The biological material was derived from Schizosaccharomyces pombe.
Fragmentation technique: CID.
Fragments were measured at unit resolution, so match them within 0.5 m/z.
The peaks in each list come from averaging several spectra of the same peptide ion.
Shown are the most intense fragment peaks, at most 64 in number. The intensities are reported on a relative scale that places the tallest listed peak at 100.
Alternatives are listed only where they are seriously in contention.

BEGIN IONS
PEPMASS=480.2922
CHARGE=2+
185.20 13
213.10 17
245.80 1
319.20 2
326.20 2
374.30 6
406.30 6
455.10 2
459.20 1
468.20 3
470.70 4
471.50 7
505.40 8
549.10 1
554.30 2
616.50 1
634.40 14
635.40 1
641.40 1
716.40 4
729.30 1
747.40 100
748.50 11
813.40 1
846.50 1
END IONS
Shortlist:
#1 LVLEVSATK, 0.99
Modifications: none; Intensity explained: 90%; Bonds covered: 5 of 8
Ion assignments: 747.40 [y7], 213.10 [b2], 634.40 [y6], 185.20 [a2], 748.50 [y7+i], 505.40 [y5], 471.50 [precursor-H2O^2], 406.30 [y4], 374.30 [y7^2], 554.30 [b5], 319.20 [y3], 326.20 [b3], 641.40 [b6], 635.40 [y6+i]